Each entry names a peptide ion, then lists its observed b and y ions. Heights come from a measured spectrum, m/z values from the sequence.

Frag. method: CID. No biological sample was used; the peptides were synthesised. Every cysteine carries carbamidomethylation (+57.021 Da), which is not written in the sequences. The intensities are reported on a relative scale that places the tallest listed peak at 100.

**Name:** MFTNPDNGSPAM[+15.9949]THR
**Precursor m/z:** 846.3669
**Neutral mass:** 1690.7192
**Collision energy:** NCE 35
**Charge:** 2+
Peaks
279.116[6.2] (b2)
312.178[7.6] (y2)
380.164[3.7] (b3)
408.195[2.0] (y7²⁺)
413.226[14.2] (y3)
436.706[3.2] (y8²⁺)
493.727[4.0] (y9²⁺)
494.207[19.5] (b4)
551.241[4.7] (y10²⁺)
560.261[13.0] (y4)
591.260[15.8] (b5)
599.767[42.4] (y11²⁺)
631.298[2.9] (y5)
656.789[36.8] (y12²⁺)
706.286[29.5] (b6)
707.312[58.3] (y13²⁺)
728.351[78.4] (y6)
759.311[8.8] (b14²⁺)
780.847[9.3] (y14²⁺)
815.383[70.8] (y7)
820.329[12.5] (b7)
872.404[30.3] (y8)
877.351[1.0] (b8)
964.383[19.8] (b9)
986.447[53.2] (y9)
1061.436[1.4] (b10)
1101.474[7.0] (y10)
1132.473[3.6] (b11)
1198.527[100.0] (y11)
1279.508[7.6] (b12)
1312.570[5.5] (y12)
1380.556[2.3] (b13)
1413.618[0.8] (y13)
1517.615[6.2] (b14)
//

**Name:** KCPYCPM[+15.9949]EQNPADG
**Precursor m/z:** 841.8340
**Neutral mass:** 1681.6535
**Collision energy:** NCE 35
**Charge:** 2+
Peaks
262.103[0.4] (y3)
289.133[4.5] (b2)
359.156[23.8] (y4)
386.186[0.2] (b3)
473.199[7.4] (y5)
477.188[0.1] (b7²⁺)
541.709[0.3] (b8²⁺)
549.249[11.8] (b4)
601.258[3.3] (y6)
605.738[0.6] (b9²⁺)
662.760[6.0] (b10²⁺)
709.280[38.3] (b5)
711.286[5.6] (b11²⁺)
730.300[3.4] (y7)
746.805[20.3] (b12²⁺)
804.318[100.0] (b13²⁺)
806.332[4.2] (b6)
877.336[2.4] (y8)
953.368[7.3] (b7)
974.388[47.8] (y9)
1082.410[10.2] (b8)
1134.419[20.9] (y10)
1210.469[19.5] (b9)
1297.482[0.6] (y11)
1324.512[54.9] (b10)
1394.535[15.4] (y12)
1421.565[0.2] (b11)
1492.602[0.1] (b12)
1554.566[0.3] (y13)
//

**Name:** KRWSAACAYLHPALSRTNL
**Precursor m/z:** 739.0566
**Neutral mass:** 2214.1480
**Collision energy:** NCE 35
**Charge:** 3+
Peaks
236.145[0.1] (b3²⁺)
246.145[0.1] (y2)
252.150[0.2] (y4²⁺)
285.203[0.9] (b2)
315.180[0.1] (b5²⁺)
347.193[0.5] (y3)
352.208[0.3] (y6²⁺)
430.713[1.0] (b7²⁺)
436.253[4.8] (y8²⁺)
466.232[1.8] (b8²⁺)
471.283[0.6] (b3)
503.294[1.5] (y4)
504.783[5.1] (y9²⁺)
547.764[4.5] (b9²⁺)
558.315[1.1] (b4)
561.325[0.5] (y10²⁺)
590.326[7.8] (y5)
604.306[4.7] (b10²⁺)
629.352[1.7] (b5)
642.857[1.7] (y11²⁺)
672.835[85.6] (b11²⁺)
678.375[0.8] (y12²⁺)
700.389[2.8] (b6)
703.410[6.7] (y6)
721.362[8.3] (b12²⁺)
756.880[2.6] (b13²⁺)
758.390[4.0] (y13²⁺)
774.447[6.9] (y7)
813.422[4.0] (b14²⁺)
829.428[0.9] (y15²⁺)
856.938[2.4] (b15²⁺)
860.420[1.1] (b7)
871.500[100.0] (y8)
931.457[2.3] (b8)
934.989[1.4] (b16²⁺)
965.983[5.3] (y17²⁺)
985.513[0.6] (b17²⁺)
1008.559[13.0] (y9)
1042.534[1.5] (b18²⁺)
1044.034[3.2] (y18²⁺)
1094.520[3.4] (b9)
1121.643[2.4] (y10)
1207.604[14.0] (b10)
1284.706[0.5] (y11)
1344.663[4.0] (b11)
1355.743[0.3] (y12)
1586.811[0.1] (y14)
1625.837[0.1] (b14)
//

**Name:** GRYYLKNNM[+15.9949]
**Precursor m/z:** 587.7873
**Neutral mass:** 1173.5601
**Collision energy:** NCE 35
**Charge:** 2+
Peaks
166.053[0.9] (y1)
214.130[7.7] (b2)
280.096[15.9] (y2)
318.163[0.4] (y5²⁺)
327.174[2.2] (b5²⁺)
377.193[17.4] (b3)
391.221[4.0] (b6²⁺)
394.139[20.2] (y3)
399.694[2.1] (y6²⁺)
448.243[14.9] (b7²⁺)
481.226[1.7] (y7²⁺)
505.264[39.5] (b8²⁺)
522.234[31.0] (y4)
540.257[30.8] (b4)
559.277[2.6] (y8²⁺)
635.318[14.8] (y5)
653.341[79.4] (b5)
781.436[100.0] (b6)
798.381[8.4] (y6)
895.478[27.1] (b7)
961.445[9.7] (y7)
1009.521[9.2] (b8)
//

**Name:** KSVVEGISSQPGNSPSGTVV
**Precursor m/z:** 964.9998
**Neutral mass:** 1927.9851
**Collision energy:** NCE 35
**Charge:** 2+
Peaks
315.203[0.6] (b3)
318.202[0.1] (y3)
375.224[0.1] (y4)
414.271[3.2] (b4)
462.256[0.3] (y5)
508.275[0.1] (b10²⁺)
543.314[4.4] (b5)
559.309[13.4] (y6)
585.312[0.9] (b12²⁺)
600.335[1.3] (b6)
642.333[0.3] (b13²⁺)
646.341[6.6] (y7)
685.849[1.6] (b14²⁺)
713.419[27.5] (b7)
734.376[0.6] (b15²⁺)
760.384[1.7] (y8)
777.892[1.3] (b16²⁺)
800.451[7.9] (b8)
806.402[1.1] (b17²⁺)
817.405[1.7] (y9)
856.926[6.5] (b18²⁺)
887.483[7.9] (b9)
906.460[23.9] (b19²⁺)
914.458[100.0] (y10)
1015.542[87.7] (b10)
1042.516[6.6] (y11)
1112.595[2.6] (b11)
1129.548[5.2] (y12)
1169.616[2.5] (b12)
1216.580[20.1] (y13)
1283.659[13.6] (b13)
1329.664[0.9] (y14)
1370.691[20.0] (b14)
1386.686[5.5] (y15)
1467.744[0.4] (b15)
1515.729[3.7] (y16)
1554.776[1.6] (b16)
1611.797[0.8] (b17)
1614.797[1.5] (y17)
1712.845[0.2] (b18)
1713.865[0.4] (y18)
1800.897[0.1] (y19)
//

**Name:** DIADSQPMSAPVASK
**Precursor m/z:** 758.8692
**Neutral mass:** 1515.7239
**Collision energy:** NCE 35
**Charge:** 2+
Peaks
229.118[1.5] (b2)
234.145[1.1] (y2)
300.155[2.4] (b3)
305.182[3.0] (y3)
330.190[0.1] (y7²⁺)
404.250[0.4] (y4)
415.182[5.5] (b4)
444.236[1.0] (y9²⁺)
501.303[23.9] (y5)
502.214[12.9] (b5)
508.266[0.4] (y10²⁺)
551.782[0.3] (y11²⁺)
572.340[9.3] (y6)
630.273[30.3] (b6)
644.814[13.4] (y13²⁺)
659.372[8.1] (y7)
701.356[0.7] (y14²⁺)
727.326[1.4] (b7)
790.413[2.0] (y8)
858.366[3.9] (b8)
887.466[100.0] (y9)
945.398[5.9] (b9)
1015.524[7.9] (y10)
1016.435[15.1] (b10)
1102.556[6.7] (y11)
1113.488[0.2] (b11)
1212.557[3.5] (b12)
1217.583[4.8] (y12)
1283.594[3.1] (b13)
1288.620[1.8] (y13)
1370.626[1.5] (b14)
//

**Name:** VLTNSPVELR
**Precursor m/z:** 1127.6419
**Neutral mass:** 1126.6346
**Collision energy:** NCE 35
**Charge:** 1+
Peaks
417.246[11.6] (y3)
428.250[1.6] (b4)
515.282[21.0] (b5)
516.314[4.1] (y4)
612.335[7.4] (b6)
613.367[85.7] (y5)
700.399[100.0] (y6)
711.404[12.2] (b7)
814.442[49.2] (y7)
840.446[25.0] (b8)
915.489[48.4] (y8)
953.530[34.0] (b9)
1028.573[14.3] (y9)
//

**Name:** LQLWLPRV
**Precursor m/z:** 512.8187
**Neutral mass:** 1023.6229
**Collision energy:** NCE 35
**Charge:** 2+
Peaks
242.150[49.3] (b2)
274.187[1.0] (y2)
335.705[0.2] (y5²⁺)
355.234[27.9] (b3)
371.240[41.8] (y3)
392.247[2.3] (y6²⁺)
454.279[9.5] (b7²⁺)
456.277[13.9] (y7²⁺)
484.324[53.5] (y4)
541.313[12.8] (b4)
654.397[24.7] (b5)
670.404[57.3] (y5)
751.450[1.0] (b6)
783.488[100.0] (y6)
907.551[0.2] (b7)
911.546[0.8] (y7)
//

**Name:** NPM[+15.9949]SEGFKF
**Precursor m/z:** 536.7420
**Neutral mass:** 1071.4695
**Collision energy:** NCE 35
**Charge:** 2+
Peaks
249.639[51.1] (y4²⁺)
294.181[17.1] (y2)
314.160[0.7] (y5²⁺)
357.676[0.1] (y6²⁺)
359.138[2.8] (b3)
441.250[2.6] (y3)
446.170[3.0] (b4)
479.721[100.0] (y8²⁺)
498.271[13.2] (y4)
575.213[3.3] (b5)
627.314[4.4] (y5)
632.234[2.7] (b6)
714.346[19.6] (y6)
779.303[23.9] (b7)
861.381[7.0] (y7)
907.398[9.4] (b8)
958.434[1.1] (y8)
//

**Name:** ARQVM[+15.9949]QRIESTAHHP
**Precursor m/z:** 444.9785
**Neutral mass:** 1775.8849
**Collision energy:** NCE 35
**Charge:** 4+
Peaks
154.413[0.2] (y4³⁺)
178.606[0.5] (b3²⁺)
188.096[0.3] (y5³⁺)
195.598[2.5] (y3²⁺)
217.107[0.7] (y6³⁺)
228.140[3.8] (b4²⁺)
228.146[3.8] (b2)
231.116[6.7] (y4²⁺)
253.130[8.4] (y2)
260.121[0.6] (y7³⁺)
281.640[8.4] (y5²⁺)
296.161[4.9] (b7³⁺)
301.658[6.3] (b5²⁺)
325.156[19.2] (y6²⁺)
333.855[2.2] (b8³⁺)
349.849[2.9] (y9³⁺)
356.204[7.8] (b3)
365.687[1.9] (b6²⁺)
376.870[14.4] (b9³⁺)
390.188[24.8] (y3)
405.880[9.8] (b10³⁺)
455.272[5.9] (b4)
461.226[20.3] (y4)
463.242[1.5] (b12³⁺)
474.570[3.3] (y12³⁺)
500.279[15.1] (b8²⁺)
508.928[11.3] (b13³⁺)
517.256[2.1] (y13³⁺)
524.270[4.2] (y9²⁺)
554.615[82.0] (b14³⁺)
562.273[8.5] (y5)
564.801[47.4] (b9²⁺)
569.290[1.8] (y14³⁺)
588.299[10.5] (y10²⁺)
608.317[23.1] (b10²⁺)
658.841[25.7] (b11²⁺)
661.817[8.0] (y11²⁺)
694.359[13.5] (b12²⁺)
711.351[1.0] (y12²⁺)
762.889[100.0] (b13²⁺)
775.381[0.4] (y13²⁺)
778.348[1.0] (y7)
831.418[0.3] (b14²⁺)
886.468[0.1] (b7)
891.432[0.2] (y8)
//

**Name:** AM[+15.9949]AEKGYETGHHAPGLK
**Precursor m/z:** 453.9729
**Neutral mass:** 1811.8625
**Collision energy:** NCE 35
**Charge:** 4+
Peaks
147.113[0.7] (y1)
159.113[0.2] (y3²⁺)
207.639[0.3] (y4²⁺)
208.127[0.1] (y6³⁺)
219.080[3.4] (b2)
243.158[0.2] (y5²⁺)
260.197[0.1] (y2)
272.821[0.1] (y8³⁺)
274.131[0.1] (b5²⁺)
290.117[0.6] (b3)
302.642[0.4] (b6²⁺)
306.503[0.3] (y9³⁺)
311.687[5.9] (y6²⁺)
317.218[0.4] (y3)
349.517[0.1] (y10³⁺)
380.217[1.2] (y7²⁺)
384.173[1.0] (b7²⁺)
397.841[1.3] (b11³⁺)
403.872[0.7] (y11³⁺)
408.727[0.9] (y8²⁺)
414.271[4.8] (y4)
419.159[1.3] (b4)
422.879[2.1] (y12³⁺)
443.528[4.9] (b12³⁺)
448.695[2.4] (b8²⁺)
459.251[1.3] (y9²⁺)
465.577[2.5] (y13³⁺)
467.207[2.6] (b13³⁺)
485.308[2.4] (y5)
499.218[0.4] (b9²⁺)
499.558[0.4] (b14³⁺)
508.592[3.1] (y14³⁺)
518.565[1.5] (b15³⁺)
523.773[5.0] (y10²⁺)
527.729[1.1] (b10²⁺)
532.271[100.0] (y15³⁺)
547.254[4.5] (b5)
556.260[2.2] (b16³⁺)
581.282[19.4] (y16³⁺)
596.259[3.6] (b11²⁺)
604.276[0.4] (b6)
605.304[1.4] (y11²⁺)
622.367[1.4] (y6)
633.815[4.4] (y12²⁺)
664.788[1.0] (b12²⁺)
697.862[0.5] (y13²⁺)
700.307[0.8] (b13²⁺)
748.833[0.1] (b14²⁺)
759.426[0.1] (y7)
762.384[0.2] (y14²⁺)
767.339[0.6] (b7)
777.344[2.3] (b15²⁺)
816.448[0.1] (y8)
871.420[0.1] (y16²⁺)
896.382[0.1] (b8)
997.430[0.1] (b9)
1054.451[0.3] (b10)
//

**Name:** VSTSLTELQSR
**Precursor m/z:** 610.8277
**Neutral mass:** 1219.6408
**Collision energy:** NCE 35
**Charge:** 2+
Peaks
175.119[0.7] (y1)
187.108[1.4] (b2)
262.151[13.7] (y2)
288.155[0.5] (b3)
367.196[0.4] (y6²⁺)
375.187[1.7] (b4)
390.210[24.4] (y3)
423.738[2.6] (y7²⁺)
467.254[0.5] (y8²⁺)
488.271[15.8] (b5)
503.294[32.8] (y4)
517.777[27.1] (y9²⁺)
561.293[5.8] (y10²⁺)
589.319[3.7] (b6)
632.336[32.9] (y5)
718.362[6.8] (b7)
733.384[100.0] (y6)
831.446[6.9] (b8)
846.468[17.5] (y7)
933.500[16.1] (y8)
959.504[11.6] (b9)
1034.548[11.8] (y9)
1046.536[2.5] (b10)
1121.580[2.4] (y10)
//

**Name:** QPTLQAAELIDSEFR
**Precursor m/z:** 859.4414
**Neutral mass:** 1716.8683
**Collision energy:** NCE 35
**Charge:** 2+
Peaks
322.187[18.3] (y2)
327.166[0.2] (b3)
440.232[5.8] (y7²⁺)
440.250[5.8] (b4)
451.230[6.5] (y3)
538.262[39.0] (y4)
540.272[1.1] (y9²⁺)
568.309[3.0] (b5)
639.346[6.5] (b6)
639.820[6.5] (y11²⁺)
653.289[100.0] (y5)
696.362[8.3] (y12²⁺)
710.383[3.6] (b7)
746.886[3.0] (y13²⁺)
766.373[59.8] (y6)
795.412[17.0] (y14²⁺)
839.426[3.9] (b8)
879.457[63.9] (y7)
952.510[6.7] (b9)
1008.500[64.1] (y8)
1065.594[9.1] (b10)
1079.537[78.2] (y9)
1150.574[99.4] (y10)
1180.621[6.7] (b11)
1267.653[2.4] (b12)
1278.632[42.0] (y11)
1391.717[3.2] (y12)
1396.695[6.6] (b13)
1492.764[5.5] (y13)
1543.764[4.2] (b14)
1589.817[1.2] (y14)
//

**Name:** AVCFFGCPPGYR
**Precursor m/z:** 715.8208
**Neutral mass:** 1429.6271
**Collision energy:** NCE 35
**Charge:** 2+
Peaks
331.143[8.4] (b3)
338.182[1.3] (y2)
375.174[0.2] (y6²⁺)
395.204[1.3] (y3)
477.219[0.1] (y8²⁺)
478.212[6.1] (b4)
492.257[6.2] (y4)
550.753[0.3] (y9²⁺)
589.309[100.0] (y5)
625.280[20.2] (b5)
630.768[53.4] (y10²⁺)
680.302[0.8] (y11²⁺)
682.302[11.0] (b6)
749.340[16.3] (y6)
806.361[50.4] (y7)
842.332[64.2] (b7)
939.385[3.7] (b8)
953.430[28.7] (y8)
1036.438[1.4] (b9)
1093.459[1.7] (b10)
1100.498[17.9] (y9)
1256.523[4.4] (b11)
1260.529[3.3] (y10)
1359.597[0.1] (y11)
//